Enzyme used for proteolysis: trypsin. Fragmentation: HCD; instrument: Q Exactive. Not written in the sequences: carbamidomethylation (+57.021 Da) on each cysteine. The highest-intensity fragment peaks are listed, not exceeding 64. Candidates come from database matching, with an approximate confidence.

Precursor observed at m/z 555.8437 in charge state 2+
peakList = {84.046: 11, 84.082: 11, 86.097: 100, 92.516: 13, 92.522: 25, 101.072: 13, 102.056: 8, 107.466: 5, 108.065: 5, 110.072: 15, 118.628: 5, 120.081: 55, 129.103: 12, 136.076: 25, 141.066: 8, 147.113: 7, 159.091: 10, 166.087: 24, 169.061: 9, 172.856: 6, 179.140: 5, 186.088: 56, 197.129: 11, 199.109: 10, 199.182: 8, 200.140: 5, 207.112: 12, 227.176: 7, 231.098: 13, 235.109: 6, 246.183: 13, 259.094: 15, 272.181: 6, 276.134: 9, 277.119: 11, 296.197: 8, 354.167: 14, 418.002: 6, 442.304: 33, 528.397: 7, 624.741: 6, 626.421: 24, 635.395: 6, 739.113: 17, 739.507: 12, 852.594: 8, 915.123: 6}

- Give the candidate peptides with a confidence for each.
  EELLAIPVVK (prob. 99%)

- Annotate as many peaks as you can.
  84.05	imm. E-18
84.08	imm. K-17
86.10	imm. L/I
102.06	a1
129.10	y1-18
147.11	y1
231.10	a2
246.18	y2
259.09	b2
296.20	int(PVV)
354.17	b3-18
442.30	y4
626.42	y6
739.51	y7
852.59	y8

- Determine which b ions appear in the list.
  b2.

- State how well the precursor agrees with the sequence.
  The m/z should be 555.8421 in theory, so the error is +2.9 ppm.

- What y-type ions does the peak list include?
  y1, y2, y4, y6, y7 and y8.

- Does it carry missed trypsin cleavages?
  No missed cleavages.